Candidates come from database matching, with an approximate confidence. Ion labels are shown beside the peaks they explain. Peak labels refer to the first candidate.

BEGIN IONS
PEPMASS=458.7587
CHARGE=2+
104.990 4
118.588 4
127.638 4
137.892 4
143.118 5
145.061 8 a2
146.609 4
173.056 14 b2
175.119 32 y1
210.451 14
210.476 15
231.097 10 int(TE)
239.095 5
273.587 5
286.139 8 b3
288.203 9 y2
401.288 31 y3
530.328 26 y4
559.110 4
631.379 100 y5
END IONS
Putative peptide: DGLTEILR
Certainty: 99%
Close rivals: none
Formula: C39H69N11O14; Calculated mass: 915.5025 Da; Bond coverage: 6 of 7; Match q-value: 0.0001; Protein's organism: Bacillus subtilis; Measured neutral mass: 915.503 Da

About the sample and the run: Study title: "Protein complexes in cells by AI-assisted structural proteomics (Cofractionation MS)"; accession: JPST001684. The sample material stems from Bacillus subtilis subsp. subtilis str. 168. Sample details: strain: 168. Cleavage enzyme: trypsin. Acquisition was done on Q Exactive.